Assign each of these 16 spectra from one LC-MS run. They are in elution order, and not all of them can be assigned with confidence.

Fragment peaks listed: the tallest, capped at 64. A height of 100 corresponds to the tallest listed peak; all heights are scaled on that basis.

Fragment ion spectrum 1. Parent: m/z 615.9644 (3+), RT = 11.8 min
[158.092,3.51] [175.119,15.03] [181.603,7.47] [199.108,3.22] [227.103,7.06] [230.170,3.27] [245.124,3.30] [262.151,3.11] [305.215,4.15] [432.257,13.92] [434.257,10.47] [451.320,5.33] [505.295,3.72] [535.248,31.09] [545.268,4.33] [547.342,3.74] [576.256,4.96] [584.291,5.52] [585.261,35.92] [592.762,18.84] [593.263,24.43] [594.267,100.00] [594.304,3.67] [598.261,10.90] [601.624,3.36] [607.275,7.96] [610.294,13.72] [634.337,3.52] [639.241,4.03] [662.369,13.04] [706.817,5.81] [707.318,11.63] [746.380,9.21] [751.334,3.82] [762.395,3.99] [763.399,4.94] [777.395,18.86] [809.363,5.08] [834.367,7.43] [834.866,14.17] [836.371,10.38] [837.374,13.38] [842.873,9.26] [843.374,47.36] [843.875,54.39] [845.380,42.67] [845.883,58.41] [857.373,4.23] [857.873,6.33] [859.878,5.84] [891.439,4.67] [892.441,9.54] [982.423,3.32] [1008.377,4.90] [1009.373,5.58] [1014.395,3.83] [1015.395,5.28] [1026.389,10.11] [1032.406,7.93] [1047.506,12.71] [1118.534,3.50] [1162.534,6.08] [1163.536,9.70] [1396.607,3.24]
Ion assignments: y1+ = 175.119; y2+ = 262.151; y4+ = 432.257; y7+ = 746.380; y10++ = 535.248; y11++ = 592.762; y13++ = 706.817; b1+ = 434.257; b2+ = 547.342; b3+ = 662.369; b4+ = 777.395; y1-NH3+ = 158.092; y2-NH3+ = 245.124; b10-H2O+ = 1396.607; precursor-NH3+++ = 610.294; cleaved tag = 305.215; y11++ isotope = 593.263
Best candidate: [TMTpro]-ELDDATEANEGLSR with a sodium ion in place of a proton (+21.982 Da) (unlocalised)
Probability: 0.90

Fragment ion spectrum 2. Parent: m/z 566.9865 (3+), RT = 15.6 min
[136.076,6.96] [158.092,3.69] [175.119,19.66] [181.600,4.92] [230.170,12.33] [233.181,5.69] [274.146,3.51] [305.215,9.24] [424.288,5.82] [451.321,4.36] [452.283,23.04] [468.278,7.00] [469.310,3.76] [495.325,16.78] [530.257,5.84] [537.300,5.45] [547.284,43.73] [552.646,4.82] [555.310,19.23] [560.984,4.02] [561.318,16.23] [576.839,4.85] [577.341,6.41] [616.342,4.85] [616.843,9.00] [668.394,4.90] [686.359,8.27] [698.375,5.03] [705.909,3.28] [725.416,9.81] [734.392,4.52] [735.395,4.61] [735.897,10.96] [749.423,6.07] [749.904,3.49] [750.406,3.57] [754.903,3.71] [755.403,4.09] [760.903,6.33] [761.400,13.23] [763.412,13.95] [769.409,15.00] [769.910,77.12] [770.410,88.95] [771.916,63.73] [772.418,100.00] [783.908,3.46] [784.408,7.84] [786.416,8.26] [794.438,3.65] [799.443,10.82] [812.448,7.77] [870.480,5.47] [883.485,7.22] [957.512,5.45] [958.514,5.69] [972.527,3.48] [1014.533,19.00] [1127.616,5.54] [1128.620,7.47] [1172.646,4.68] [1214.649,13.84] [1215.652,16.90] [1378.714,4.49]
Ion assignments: y1+ = 175.119; y5+ = 547.284; y5++ = 274.146; y12++ = 616.342; b1+ = 468.278; b2+ = 555.310; b3+ = 668.394; b4+ = 725.416; b5+ = 812.448; b6+ = 883.485; b8++ = 576.839; y1-NH3+ = 158.092; y5-NH3+ = 530.257; y6-NH3+ = 686.359; y7-NH3+ = 799.443; y8-NH3+ = 870.480; y9-NH3+ = 957.512; y10-NH3+ = 1014.533; y11-NH3+ = 1127.616; y12-NH3+ = 1214.649; b2-H2O+ = 537.300; b5-H2O+ = 794.438; precursor-H2O+++ = 560.984; immonium Y = 136.076; cleaved tag = 305.215; b8++ isotope = 577.341; y9-NH3+ isotope = 958.514; y11-NH3+ isotope = 1128.620; y12-NH3+ isotope = 1215.652
Best candidate: [TMTpro]-YSLGSALRPSTSR
Probability: 0.99
Modified residues: a TMTpro tag on the N-terminus
Precursor mass error: -0.5 ppm
Order not shown by the fragments: L7-R8, P9-S12

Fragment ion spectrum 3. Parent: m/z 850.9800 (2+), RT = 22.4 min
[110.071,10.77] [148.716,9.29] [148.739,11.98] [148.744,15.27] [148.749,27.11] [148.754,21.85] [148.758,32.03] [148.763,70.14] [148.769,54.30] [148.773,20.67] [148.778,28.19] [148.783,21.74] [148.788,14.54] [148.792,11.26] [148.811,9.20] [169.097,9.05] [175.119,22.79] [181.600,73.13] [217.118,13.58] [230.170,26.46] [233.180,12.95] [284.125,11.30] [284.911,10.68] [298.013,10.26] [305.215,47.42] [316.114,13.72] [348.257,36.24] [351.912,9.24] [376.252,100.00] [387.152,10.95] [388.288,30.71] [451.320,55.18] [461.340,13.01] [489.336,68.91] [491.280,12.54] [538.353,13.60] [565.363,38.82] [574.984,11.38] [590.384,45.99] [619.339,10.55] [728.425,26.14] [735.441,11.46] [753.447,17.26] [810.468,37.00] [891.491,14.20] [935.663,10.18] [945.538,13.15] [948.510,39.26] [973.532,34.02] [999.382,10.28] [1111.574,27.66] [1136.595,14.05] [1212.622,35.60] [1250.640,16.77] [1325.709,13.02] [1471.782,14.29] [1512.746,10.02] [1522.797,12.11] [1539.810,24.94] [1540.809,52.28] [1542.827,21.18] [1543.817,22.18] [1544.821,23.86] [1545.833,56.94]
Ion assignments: y1+ = 451.320; y2+ = 565.363; y3+ = 728.425; y4+ = 891.491; y5+ = 948.510; y6+ = 1111.574; y7+ = 1212.622; y8+ = 1325.709; b1+ = 376.252; b2+ = 489.336; b3+ = 590.384; b4+ = 753.447; b5+ = 810.468; b6+ = 973.532; b7+ = 1136.595; b8+ = 1250.640; b4-H2O+ = 735.441; a1+ = 348.257; a2+ = 461.340; a6+ = 945.538; cleaved tag = 305.215
Best candidate: [TMTpro]-AITYGYYNK[TMTpro]
Probability: 0.99
Modified residues: a TMTpro tag on the N-terminus and a TMTpro tag on K9
Precursor mass error: +1.4 ppm
Order not shown by the fragments: none

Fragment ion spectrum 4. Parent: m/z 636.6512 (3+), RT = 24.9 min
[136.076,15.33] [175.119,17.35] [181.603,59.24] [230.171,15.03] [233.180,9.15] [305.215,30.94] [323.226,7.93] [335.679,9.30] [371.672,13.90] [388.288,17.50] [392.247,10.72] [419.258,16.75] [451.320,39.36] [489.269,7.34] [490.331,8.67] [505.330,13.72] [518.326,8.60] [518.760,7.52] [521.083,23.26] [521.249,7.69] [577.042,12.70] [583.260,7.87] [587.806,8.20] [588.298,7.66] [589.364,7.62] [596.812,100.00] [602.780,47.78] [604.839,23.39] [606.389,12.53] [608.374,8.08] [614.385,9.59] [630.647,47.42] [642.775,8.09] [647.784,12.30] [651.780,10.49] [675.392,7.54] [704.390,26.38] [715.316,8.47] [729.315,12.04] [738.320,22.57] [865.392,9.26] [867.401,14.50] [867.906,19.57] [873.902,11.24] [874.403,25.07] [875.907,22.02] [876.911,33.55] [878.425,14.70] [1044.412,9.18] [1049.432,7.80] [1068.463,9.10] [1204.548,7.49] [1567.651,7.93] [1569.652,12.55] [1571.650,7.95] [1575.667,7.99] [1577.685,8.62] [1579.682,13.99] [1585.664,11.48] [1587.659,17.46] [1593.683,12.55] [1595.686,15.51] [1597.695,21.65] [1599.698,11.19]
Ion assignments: y1+ = 451.320; y2+ = 614.385; y4+ = 878.425; y5++ = 521.249; y6+ = 1204.548; y6++ = 602.780; b1+ = 419.258; b2+ = 518.326; b3+ = 589.364; b4+ = 704.390; y7-NH3++ = 651.780; a2+ = 490.331; precursor-H2O+++ = 630.647; immonium Y = 136.076; cleaved tag = 305.215
Best candidate: [TMTpro]-NVADYYPEYK[TMTpro] + a calcium ion in place of two protons (+37.947 Da) (site open)
Probability: 0.90

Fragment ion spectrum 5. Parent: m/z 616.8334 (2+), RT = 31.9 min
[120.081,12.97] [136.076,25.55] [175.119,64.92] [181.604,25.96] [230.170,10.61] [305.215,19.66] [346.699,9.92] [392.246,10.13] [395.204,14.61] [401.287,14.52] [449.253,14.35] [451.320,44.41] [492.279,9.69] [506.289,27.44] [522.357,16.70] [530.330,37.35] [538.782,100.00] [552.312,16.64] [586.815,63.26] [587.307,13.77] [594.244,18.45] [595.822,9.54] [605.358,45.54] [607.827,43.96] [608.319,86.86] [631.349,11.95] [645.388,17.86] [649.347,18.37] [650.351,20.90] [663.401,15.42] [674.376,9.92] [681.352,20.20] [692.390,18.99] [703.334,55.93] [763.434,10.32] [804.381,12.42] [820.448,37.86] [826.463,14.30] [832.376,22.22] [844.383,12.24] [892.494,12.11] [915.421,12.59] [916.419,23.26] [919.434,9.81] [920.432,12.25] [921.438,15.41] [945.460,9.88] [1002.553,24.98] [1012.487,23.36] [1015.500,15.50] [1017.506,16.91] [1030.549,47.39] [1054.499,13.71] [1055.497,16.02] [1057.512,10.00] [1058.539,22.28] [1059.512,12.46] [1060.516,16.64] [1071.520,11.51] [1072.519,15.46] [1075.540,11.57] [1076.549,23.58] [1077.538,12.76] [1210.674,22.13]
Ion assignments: y1+ = 175.119; y3+ = 401.287; y4+ = 530.330; b3+ = 703.334; b4+ = 832.376; b5+ = 945.460; b6+ = 1058.539; a4+ = 804.381; a6+ = 1030.549; precursor-H2O++ = 607.827; precursor-NH3++ = 608.319; immonium F = 120.081; cleaved tag = 305.215
Best candidate: [TMTpro]-NFDEILR and a sodium ion in place of a proton (+21.982 Da), position not fixed by the fragments
Probability: 0.90

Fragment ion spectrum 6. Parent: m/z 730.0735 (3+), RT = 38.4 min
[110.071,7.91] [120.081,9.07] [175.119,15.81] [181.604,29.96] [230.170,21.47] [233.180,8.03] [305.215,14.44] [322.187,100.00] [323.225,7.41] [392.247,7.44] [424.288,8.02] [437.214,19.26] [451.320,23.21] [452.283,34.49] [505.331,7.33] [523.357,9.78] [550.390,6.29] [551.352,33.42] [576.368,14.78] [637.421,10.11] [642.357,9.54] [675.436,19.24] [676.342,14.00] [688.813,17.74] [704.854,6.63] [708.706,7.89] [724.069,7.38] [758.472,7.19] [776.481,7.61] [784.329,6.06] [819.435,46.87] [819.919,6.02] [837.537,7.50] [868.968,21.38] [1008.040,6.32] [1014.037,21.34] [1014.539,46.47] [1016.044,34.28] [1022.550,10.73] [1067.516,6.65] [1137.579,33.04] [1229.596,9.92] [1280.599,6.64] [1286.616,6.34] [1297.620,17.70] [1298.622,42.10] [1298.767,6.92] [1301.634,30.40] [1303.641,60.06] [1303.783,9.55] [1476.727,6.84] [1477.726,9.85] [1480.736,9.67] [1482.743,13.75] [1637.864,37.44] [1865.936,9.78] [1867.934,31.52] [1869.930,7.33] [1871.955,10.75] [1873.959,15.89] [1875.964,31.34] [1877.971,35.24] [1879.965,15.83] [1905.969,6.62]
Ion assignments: y1+ = 451.320; y2+ = 550.390; y3+ = 637.421; y5+ = 837.537; y12+ = 1637.864; y12++ = 819.435; y13++ = 868.968; b1+ = 452.283; b2+ = 551.352; b9++ = 676.342; b12++ = 819.919; a1+ = 424.288; a2+ = 523.357; precursor-H2O+++ = 724.069; immonium H = 110.071; immonium F = 120.081; cleaved tag = 305.215
Best candidate: [TMTpro]-FVPQEMGVHTVSVK[TMTpro] plus a sodium ion in place of a proton (+21.982 Da), site not determined
Probability: 0.40

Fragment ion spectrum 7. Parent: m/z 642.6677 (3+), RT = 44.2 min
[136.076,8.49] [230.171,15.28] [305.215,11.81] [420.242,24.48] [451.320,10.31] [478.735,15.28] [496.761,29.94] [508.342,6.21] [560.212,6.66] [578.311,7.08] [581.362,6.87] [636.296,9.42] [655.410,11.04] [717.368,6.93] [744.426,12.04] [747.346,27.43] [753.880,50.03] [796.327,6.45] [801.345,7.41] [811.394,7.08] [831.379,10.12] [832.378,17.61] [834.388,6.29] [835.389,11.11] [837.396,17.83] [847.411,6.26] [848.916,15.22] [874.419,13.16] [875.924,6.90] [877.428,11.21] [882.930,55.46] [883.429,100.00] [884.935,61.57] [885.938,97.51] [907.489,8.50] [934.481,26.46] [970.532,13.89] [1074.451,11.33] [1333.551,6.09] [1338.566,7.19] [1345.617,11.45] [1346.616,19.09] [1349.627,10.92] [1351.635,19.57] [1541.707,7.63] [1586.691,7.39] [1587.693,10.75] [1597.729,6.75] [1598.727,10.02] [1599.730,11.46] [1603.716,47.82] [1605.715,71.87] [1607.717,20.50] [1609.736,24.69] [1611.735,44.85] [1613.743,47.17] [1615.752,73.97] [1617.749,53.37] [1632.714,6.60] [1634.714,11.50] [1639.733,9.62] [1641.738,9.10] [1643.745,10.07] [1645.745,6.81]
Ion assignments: y1+ = 451.320; y2+ = 508.342; y3+ = 655.410; y5++ = 496.761; y10++ = 753.880; b1+ = 420.242; b3+ = 578.311; b6+ = 934.481; cleaved tag = 305.215
Best candidate: [TMTpro]-DASLQDWEFGK[TMTpro] plus a sodium ion in place of a proton (+21.982 Da), site not determined
Probability: 0.40

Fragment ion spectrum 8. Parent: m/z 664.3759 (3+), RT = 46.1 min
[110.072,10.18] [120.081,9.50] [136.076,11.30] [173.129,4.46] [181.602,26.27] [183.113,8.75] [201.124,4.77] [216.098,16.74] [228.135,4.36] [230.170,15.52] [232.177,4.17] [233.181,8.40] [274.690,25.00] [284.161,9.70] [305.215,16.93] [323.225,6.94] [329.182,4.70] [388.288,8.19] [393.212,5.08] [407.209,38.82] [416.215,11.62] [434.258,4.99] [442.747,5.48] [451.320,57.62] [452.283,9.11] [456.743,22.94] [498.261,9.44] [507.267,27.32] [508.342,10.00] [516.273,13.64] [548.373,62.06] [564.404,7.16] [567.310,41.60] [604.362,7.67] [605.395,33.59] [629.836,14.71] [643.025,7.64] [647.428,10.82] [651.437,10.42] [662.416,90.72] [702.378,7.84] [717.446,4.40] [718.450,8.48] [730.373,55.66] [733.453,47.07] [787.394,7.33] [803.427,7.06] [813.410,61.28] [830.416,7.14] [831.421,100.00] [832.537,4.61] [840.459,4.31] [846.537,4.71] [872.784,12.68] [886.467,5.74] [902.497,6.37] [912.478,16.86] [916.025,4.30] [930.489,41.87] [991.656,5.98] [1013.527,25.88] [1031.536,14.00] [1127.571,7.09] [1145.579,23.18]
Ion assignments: y1+ = 451.320; y2+ = 548.373; y2++ = 274.690; y3+ = 605.395; y4+ = 662.416; y5+ = 733.453; y6+ = 846.537; b1+ = 452.283; b2+ = 567.310; b3+ = 730.373; b4+ = 831.421; b5+ = 930.489; b6+ = 1031.536; b7+ = 1145.579; b4-H2O+ = 813.410; b5-H2O+ = 912.478; b6-H2O+ = 1013.527; b7-H2O+ = 1127.571; a3+ = 702.378; a4+ = 803.427; a5+ = 902.497; internal TV-CO = 173.129; internal TV-H2O = 183.113; internal TV = 201.124; internal TN = 216.098; internal NL = 228.135; internal TNL = 329.182; internal TVTN = 416.215; immonium F = 120.081; immonium Y = 136.076; cleaved tag = 305.215
Best candidate: [TMTpro]-FDYTVTNLAGGPK[TMTpro]
Probability: 0.99
Modified residues: a TMTpro tag on the N-terminus and a TMTpro tag on K13
Precursor mass error: +1.9 ppm
Order not shown by the fragments: none

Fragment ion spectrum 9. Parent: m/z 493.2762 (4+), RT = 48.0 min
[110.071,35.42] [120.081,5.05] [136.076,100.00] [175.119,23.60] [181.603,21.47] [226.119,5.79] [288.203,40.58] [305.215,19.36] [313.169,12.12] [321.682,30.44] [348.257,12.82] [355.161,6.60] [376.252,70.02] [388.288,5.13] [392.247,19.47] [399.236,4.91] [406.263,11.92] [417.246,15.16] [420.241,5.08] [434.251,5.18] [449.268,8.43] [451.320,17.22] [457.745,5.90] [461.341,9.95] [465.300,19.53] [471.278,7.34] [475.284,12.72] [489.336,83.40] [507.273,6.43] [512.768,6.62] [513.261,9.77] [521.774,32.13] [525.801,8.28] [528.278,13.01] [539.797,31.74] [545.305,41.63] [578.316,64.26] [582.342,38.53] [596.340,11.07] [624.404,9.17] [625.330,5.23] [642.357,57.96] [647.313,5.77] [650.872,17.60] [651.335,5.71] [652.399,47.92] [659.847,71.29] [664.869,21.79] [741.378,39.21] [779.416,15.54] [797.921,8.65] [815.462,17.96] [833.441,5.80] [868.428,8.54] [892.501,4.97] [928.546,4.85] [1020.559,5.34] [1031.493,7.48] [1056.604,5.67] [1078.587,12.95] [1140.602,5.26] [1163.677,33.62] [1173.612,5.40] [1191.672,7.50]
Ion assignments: no assignments
Best candidate: no reliable match

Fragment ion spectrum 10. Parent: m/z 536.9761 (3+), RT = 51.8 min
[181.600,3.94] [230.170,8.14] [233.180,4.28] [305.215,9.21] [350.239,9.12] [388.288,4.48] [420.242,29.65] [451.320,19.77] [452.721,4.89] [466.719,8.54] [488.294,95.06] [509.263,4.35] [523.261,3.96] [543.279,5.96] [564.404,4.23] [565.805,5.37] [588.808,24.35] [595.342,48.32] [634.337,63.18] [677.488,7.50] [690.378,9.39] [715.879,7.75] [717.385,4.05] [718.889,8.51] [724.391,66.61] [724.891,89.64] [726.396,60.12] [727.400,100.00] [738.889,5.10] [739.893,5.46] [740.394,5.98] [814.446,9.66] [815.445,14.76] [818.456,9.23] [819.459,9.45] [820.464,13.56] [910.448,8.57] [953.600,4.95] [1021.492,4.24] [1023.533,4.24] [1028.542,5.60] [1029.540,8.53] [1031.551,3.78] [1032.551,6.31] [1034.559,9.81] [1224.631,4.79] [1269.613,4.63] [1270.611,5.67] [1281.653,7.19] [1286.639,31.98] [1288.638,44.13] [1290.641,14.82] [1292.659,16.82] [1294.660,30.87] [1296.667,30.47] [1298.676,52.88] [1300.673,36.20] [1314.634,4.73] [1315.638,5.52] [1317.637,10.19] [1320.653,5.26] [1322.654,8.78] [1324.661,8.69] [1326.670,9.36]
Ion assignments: y1+ = 451.320; y2+ = 564.404; y3+ = 677.488; y5++ = 488.294; y7++ = 595.342; b1+ = 420.242; b3+ = 634.337; cleaved tag = 305.215
Best candidate: [TMTpro]-DVDFELIK[TMTpro], carrying a sodium ion in place of a proton (+21.982 Da) at an undetermined site
Probability: 0.90

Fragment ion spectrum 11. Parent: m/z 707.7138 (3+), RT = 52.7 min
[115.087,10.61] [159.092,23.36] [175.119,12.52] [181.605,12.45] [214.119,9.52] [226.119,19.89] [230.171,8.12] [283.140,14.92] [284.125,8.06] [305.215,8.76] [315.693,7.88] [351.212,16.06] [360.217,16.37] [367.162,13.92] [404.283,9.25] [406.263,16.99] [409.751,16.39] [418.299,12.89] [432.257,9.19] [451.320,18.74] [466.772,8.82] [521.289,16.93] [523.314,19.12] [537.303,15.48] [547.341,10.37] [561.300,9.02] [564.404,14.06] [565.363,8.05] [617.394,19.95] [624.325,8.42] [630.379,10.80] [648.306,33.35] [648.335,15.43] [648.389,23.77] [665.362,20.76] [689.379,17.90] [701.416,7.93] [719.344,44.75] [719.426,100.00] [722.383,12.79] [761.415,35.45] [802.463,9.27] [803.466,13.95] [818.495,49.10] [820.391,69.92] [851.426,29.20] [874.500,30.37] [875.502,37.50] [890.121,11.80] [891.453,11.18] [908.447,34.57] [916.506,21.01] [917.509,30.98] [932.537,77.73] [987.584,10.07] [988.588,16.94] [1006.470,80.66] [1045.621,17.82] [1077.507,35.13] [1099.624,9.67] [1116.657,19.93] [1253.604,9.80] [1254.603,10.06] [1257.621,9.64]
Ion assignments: y1+ = 175.119; y4+ = 432.257; y5+ = 561.300; y6+ = 648.335; y7+ = 761.415; y8+ = 874.500; y9+ = 987.584; b1+ = 406.263; b2+ = 537.303; b3+ = 665.362; b4+ = 722.383; b5+ = 851.426; b6+ = 908.447; cleaved tag = 305.215
Best candidate: [TMTpro]-TMQGEGPQ[Deamidated]LLLSEAVSR
Probability: 0.75
Not ruled out: [TMTpro]-TMQGEGPQLLLSEAVSR selected as M+1 (0.20)
Deamidation and a 13C precursor both add about 1 Da.

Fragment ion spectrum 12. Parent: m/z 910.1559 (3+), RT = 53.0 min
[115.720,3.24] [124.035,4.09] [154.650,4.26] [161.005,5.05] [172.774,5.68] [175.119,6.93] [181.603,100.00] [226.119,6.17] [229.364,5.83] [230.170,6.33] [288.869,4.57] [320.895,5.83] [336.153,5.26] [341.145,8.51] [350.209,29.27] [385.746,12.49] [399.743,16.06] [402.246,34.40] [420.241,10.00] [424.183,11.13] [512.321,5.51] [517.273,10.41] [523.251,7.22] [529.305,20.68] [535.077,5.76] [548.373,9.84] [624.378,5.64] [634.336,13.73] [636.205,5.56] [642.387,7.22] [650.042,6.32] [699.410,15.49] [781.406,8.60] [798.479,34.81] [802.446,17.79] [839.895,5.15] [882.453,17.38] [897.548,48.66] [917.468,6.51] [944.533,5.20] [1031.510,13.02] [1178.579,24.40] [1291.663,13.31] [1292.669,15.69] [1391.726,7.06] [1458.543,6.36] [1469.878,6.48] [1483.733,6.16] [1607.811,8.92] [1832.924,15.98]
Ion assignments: y1+ = 175.119; y3+ = 402.246; y4+ = 517.273; y7+ = 802.446; y8+ = 917.468; y9+ = 1031.510; y10+ = 1178.579; y11+ = 1291.663; b2+ = 529.305; b3+ = 642.387; b4+ = 699.410; b4++ = 350.209; b5+ = 798.479; b5++ = 399.743; b6+ = 897.548; b3-H2O+ = 624.378; internal PQ = 226.119; internal PQD = 341.145; y11+ isotope = 1292.669
Best candidate: [TMTpro]-SHIGVVPQDTVLFNDTIAN[Deamidated]NIR
Probability: 0.98
Modified residues: a TMTpro tag on the N-terminus and deamidation on N19
Precursor mass error: -2.1 ppm
Order not shown by the fragments: S1-H2, P7-V11, T16-A18, N20-I21

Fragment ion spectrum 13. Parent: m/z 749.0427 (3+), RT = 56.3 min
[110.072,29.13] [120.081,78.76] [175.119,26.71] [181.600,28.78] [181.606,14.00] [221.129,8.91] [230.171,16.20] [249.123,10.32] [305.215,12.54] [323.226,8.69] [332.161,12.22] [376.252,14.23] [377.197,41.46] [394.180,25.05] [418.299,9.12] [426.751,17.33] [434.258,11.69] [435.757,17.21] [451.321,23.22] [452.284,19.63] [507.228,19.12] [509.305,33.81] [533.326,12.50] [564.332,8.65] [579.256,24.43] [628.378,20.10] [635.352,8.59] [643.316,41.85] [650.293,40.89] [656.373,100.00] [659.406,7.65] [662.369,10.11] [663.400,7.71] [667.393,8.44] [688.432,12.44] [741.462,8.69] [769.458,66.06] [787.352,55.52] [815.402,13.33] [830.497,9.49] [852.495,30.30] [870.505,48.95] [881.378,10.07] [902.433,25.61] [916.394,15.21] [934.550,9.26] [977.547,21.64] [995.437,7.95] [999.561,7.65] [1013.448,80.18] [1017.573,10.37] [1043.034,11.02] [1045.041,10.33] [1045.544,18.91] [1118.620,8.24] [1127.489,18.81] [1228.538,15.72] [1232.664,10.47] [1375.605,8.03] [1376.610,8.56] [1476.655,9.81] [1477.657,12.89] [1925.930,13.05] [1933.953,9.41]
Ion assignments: y1+ = 175.119; y3+ = 377.197; y5+ = 579.256; y6+ = 650.293; y7+ = 787.352; y7++ = 394.180; y8+ = 916.394; y9+ = 1013.448; y9++ = 507.228; y10+ = 1127.489; y11+ = 1228.538; y12+ = 1375.605; y13+ = 1476.655; b1+ = 452.284; b2+ = 509.305; b3+ = 656.373; b4+ = 769.458; b5+ = 870.505; b6+ = 1017.573; b7+ = 1118.620; b8+ = 1232.664; y9-H2O+ = 995.437; b5-H2O+ = 852.495; b6-H2O+ = 999.561; a3+ = 628.378; a4+ = 741.462; internal TF-CO = 221.129; internal TF = 249.123; immonium H = 110.072; immonium F = 120.081; cleaved tag = 305.215; y12+ isotope = 1376.610; y13+ isotope = 1477.657
Best candidate: [TMTpro]-FGFITFTNPEHASDAMR
Probability: 0.99
Modified residues: a TMTpro tag on the N-terminus
Precursor mass error: +4.6 ppm
Order not shown by the fragments: S13-D14, A15-M16

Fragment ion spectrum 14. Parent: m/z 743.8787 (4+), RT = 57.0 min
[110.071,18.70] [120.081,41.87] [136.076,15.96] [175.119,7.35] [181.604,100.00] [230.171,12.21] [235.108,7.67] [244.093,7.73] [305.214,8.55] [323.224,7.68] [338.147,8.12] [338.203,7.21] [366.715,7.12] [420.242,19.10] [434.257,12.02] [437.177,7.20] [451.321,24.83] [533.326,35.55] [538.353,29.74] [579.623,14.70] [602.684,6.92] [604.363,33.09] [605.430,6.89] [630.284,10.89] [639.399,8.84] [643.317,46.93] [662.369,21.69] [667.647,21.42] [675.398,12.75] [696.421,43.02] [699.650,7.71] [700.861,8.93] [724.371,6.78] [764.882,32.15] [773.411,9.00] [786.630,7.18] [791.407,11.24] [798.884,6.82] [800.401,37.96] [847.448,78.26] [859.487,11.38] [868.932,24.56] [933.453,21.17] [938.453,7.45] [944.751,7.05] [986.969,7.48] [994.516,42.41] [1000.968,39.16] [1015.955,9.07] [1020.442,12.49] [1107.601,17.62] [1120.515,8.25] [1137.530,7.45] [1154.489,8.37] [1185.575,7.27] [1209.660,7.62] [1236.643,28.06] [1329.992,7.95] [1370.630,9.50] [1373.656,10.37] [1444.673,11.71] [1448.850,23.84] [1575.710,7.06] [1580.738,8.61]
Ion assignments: y1+ = 451.321; y2+ = 538.353; y3+ = 639.399; y4+ = 696.421; y5+ = 859.487; y11++ = 764.882; y12++ = 800.401; y13++ = 868.932; y13+++ = 579.623; y14++ = 933.453; b1+ = 420.242; b2+ = 533.326; b3+ = 604.363; b4+ = 675.398; b6+ = 847.448; b7+ = 994.516; b8+ = 1107.601; b9+ = 1236.643; b16++ = 1000.968; internal FS = 235.108; internal AGD = 244.093; internal EHA = 338.147; immonium H = 110.071; immonium F = 120.081; immonium Y = 136.076; cleaved tag = 305.214
Best candidate: [TMTpro]-DIAAGDFIEHAEFSGNLYGTSK[TMTpro] + a sodium ion in place of a proton (+21.982 Da) (site open)
Probability: 0.90

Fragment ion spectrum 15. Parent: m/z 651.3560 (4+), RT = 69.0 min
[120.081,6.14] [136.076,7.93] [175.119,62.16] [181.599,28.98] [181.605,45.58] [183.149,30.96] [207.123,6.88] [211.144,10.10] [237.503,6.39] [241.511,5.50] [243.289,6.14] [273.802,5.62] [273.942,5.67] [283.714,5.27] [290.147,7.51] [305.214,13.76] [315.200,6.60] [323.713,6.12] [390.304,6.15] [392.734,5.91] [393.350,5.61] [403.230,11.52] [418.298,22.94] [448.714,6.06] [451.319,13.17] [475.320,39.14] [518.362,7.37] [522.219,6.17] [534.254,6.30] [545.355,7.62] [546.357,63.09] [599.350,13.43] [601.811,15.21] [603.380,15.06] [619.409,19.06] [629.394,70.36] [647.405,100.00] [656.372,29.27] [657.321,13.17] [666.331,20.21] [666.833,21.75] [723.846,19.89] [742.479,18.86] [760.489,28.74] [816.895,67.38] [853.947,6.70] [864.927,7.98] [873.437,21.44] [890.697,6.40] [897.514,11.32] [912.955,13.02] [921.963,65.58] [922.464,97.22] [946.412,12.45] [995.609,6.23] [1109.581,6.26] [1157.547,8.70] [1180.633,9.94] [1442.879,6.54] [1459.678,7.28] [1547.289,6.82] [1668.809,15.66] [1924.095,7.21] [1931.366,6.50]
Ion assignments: y1+ = 175.119; y2+ = 290.147; y3+ = 403.230; y5+ = 599.350; y6+ = 656.372; y8+ = 897.514; y11++ = 601.811; y12++ = 666.331; y13++ = 723.846; y15++ = 816.895; y16++ = 873.437; y17++ = 921.963; b1+ = 418.298; b2+ = 475.320; b3+ = 546.357; b4+ = 647.405; b5+ = 760.489; y12-H2O++ = 657.321; y16-NH3++ = 864.927; y17-H2O++ = 912.955; b4-H2O+ = 629.394; b5-H2O+ = 742.479; a1+ = 390.304; a3+ = 518.362; a4+ = 619.409; internal IP-CO = 183.149; internal IP = 211.144; cleaved tag = 305.214; y12++ isotope = 666.833; y17++ isotope = 922.464
Best candidate: [TMTpro]-LGATIPLSVDEGPELQGPVIDR, carrying a sodium ion in place of a proton (+21.982 Da) at an undetermined site
Probability: 0.90

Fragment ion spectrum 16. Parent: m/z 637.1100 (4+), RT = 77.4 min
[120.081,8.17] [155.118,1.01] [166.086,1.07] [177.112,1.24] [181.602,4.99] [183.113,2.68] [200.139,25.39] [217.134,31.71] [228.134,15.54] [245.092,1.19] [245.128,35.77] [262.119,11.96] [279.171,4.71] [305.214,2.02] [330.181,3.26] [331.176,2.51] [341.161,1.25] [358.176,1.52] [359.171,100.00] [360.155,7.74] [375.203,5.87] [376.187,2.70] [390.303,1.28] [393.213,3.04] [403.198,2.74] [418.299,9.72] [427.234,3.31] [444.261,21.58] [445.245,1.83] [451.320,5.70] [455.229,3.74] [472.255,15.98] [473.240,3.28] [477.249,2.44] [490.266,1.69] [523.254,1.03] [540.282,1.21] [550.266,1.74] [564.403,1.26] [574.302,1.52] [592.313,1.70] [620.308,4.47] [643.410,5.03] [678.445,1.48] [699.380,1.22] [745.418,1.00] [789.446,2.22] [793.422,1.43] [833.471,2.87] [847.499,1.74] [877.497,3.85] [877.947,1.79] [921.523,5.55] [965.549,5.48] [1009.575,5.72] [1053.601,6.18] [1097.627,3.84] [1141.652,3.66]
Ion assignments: y1+ = 451.320; y2+ = 564.403; y3+ = 678.445; y10++ = 699.380; y12++ = 793.422; b1+ = 418.299; b3+ = 643.410; b5+ = 847.499; a1+ = 390.303; immonium F = 120.081; cleaved tag = 305.214
Best candidate: [TMTpro]-LPQFGISTPGSDLDINIK[TMTpro] + a sodium ion in place of a proton (+21.982 Da) (site open)
Probability: 0.40

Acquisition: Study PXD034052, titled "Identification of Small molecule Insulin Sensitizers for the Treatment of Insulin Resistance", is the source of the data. The sample was sourced from Mus musculus. Sample details: multiplex: pooled TMTpro-16plex channels of mixed experimental conditions. The peptides come from proteins digested with trypsin. Tandem mass spectra were obtained on Orbitrap Eclipse by means of HCD fragmentation.